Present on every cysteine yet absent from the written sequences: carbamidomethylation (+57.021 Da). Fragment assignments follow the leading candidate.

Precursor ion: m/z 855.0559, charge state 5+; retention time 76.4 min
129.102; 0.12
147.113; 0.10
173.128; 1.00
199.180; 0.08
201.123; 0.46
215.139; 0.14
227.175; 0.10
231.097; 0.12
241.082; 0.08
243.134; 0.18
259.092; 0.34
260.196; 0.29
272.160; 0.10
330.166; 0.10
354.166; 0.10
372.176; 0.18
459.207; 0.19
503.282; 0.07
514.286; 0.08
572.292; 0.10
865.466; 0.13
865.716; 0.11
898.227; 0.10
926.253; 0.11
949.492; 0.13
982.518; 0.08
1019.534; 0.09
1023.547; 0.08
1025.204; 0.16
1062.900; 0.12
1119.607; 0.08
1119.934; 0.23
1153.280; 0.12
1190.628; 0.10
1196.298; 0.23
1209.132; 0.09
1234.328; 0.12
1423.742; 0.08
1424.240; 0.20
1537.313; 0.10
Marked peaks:
147.113 → y1 +K
260.196 → y2 +L
503.282 → y4 +QD
1023.547 → y18^2
1209.132 → y21^2 +EEL
1423.742 → y25^2
949.492 → y25^3
982.518 → y26^3 +V
1537.313 → y27^2 +Q
1025.204 → y27^3
1062.900 → y28^3 +I
1119.607 → y30^3 +GL
1153.280 → y31^3 +T
1196.298 → y32^3 +E
201.123 → b2 +TV
330.166 → b3 +E
459.207 → b4 +E
572.292 → b5 +L
129.102 → y1-18
173.128 → a2
199.180 → int. LL-28
215.139 → int. LT
227.175 → int. LL
231.097 → int. ET
241.082 → int. EE-18
243.134 → int. EL
259.092 → int. EE
272.160 → int. TGL
354.166 → int. EEL-18
372.176 → int. EEL
1119.934 → y30^3 isotope
1424.240 → y25^2 isotope
Possible identities: {"TVEELLETGLIQVATKEEELNAIRTENSSLTKEVQDLK": "90%"}
Calculated mass: 4270.2432 Da
Precursor error: -0.0 ppm
Explained intensity: 87%
Protein match: Kinectin (KTN1, Q86UP2)
Protein's organism: Homo sapiens
Order not fixed by the main ion series: T1-V2, G9-L10, A14-E17, E18-L20, N21-V34, Q35-D36

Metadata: Derived from Homo sapiens. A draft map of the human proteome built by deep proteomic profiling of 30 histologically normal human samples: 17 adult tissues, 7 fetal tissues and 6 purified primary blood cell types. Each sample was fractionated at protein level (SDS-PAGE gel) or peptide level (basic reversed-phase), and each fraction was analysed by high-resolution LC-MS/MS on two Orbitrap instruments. Sample details: clinical group: histologically normal; time: fetal; material: ovary; extract: basic reversed-phase peptide fractionation; method: basic reversed-phase fractionation, LTQ Orbitrap Elite; fraction: 20. Protein digestion was performed with trypsin. Precursors were fragmented using HCD.